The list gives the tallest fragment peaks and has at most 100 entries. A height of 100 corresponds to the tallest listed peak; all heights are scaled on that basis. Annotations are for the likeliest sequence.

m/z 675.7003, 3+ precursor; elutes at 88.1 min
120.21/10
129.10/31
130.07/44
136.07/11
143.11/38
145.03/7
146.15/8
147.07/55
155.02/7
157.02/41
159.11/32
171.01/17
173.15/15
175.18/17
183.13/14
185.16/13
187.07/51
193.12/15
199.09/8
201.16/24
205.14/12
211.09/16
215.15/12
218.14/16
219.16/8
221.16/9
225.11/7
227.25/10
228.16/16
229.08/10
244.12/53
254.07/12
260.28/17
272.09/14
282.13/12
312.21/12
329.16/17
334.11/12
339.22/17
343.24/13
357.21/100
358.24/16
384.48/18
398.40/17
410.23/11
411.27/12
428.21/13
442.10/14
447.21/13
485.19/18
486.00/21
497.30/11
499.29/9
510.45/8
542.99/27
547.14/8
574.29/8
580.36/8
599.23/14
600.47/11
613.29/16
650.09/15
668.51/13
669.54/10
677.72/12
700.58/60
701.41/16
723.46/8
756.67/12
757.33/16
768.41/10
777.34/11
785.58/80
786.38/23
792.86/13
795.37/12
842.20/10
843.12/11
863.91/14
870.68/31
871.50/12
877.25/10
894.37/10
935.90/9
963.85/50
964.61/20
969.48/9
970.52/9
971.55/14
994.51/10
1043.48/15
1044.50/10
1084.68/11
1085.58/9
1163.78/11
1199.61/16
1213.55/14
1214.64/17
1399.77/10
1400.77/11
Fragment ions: 129.10: a2 or y1-H2O; 147.07: y1; 157.02: b2; 244.12: y4 2+; 260.28: y2; 339.22: y3-H2O; 343.24: b4; 357.21: y3; 358.24: y3 isotope; 485.19: a6 or y8 2+; 542.99: y9 2+; 599.23: y5; 650.09: y11 2+; 700.58: y12 2+; 757.33: y13 2+; 785.58: y14 2+; 842.20: y15 2+; 870.68: y16 2+ or y7; 963.85: y18 2+; 969.48: y8; 1084.68: y9; 1085.58: y9 isotope; 1199.61: y10; 1399.77: y12
Peptide call: VGEGLGITVDDVRDLEPLK [0.99]
Elemental formula: C88H149N23O31
Calculated monoisotopic mass: 2024.0790 Da
Protein: catalase (MSMEI_6071, I7GAC8)
Residues: 493-511

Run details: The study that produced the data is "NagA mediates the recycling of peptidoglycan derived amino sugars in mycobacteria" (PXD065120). Source organism: Mycolicibacterium smegmatis. Recorded for this sample: material: whole cells; medium: Middlebrook 7H9; time: mid-exponential phase (OD600 0.8); genotype: nagA deletion mutant. Protein cleavage by trypsin. Mass spectrometer used: Orbitrap Fusion. Fragment tolerance: 0.5 m/z.